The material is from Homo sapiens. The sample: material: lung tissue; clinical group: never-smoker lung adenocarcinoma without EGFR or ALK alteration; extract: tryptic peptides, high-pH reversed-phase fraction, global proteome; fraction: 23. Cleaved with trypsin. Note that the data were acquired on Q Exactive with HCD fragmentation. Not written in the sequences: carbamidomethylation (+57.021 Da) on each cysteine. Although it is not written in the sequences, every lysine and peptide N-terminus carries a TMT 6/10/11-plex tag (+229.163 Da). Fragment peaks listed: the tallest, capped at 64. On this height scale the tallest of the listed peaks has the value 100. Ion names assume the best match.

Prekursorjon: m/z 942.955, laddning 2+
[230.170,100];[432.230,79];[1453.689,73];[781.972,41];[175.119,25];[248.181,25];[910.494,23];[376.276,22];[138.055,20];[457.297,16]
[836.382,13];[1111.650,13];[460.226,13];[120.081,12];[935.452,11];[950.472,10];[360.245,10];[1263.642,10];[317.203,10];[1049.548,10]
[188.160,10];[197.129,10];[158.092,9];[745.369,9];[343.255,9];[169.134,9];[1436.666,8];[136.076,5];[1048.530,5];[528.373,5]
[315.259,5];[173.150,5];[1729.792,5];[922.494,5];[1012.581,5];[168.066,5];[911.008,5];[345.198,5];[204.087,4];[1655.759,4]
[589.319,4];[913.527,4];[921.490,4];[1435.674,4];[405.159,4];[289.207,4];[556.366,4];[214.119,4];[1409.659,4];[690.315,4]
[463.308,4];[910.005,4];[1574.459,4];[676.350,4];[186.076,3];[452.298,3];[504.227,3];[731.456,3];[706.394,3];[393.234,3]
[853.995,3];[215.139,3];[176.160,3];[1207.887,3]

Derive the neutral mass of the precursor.
Evaluating 2 × (m/z − 1.00728) gives 1883.895 Da.

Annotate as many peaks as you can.
120.081: F immonium | 158.092: y1-17 | 175.119: y1 | 230.170: intact tag | 289.207: a1 | 317.203: b1 | 405.159: PFC internal | 432.230: b2 | 460.226: y4 | 504.227: PFCV internal | 676.350: b4 | 690.315: y6 | 836.382: b5 | 935.452: b6 | 950.472: y8 | 1048.530: b7 | 1049.548: y9 | 1435.674: y12-18 | 1436.666: y12-17 | 1453.689: y12

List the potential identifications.
SDPFCVLFTENNGR
Match probability: 99%

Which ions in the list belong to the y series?
y1, y4, y6, y8, y9 and y12.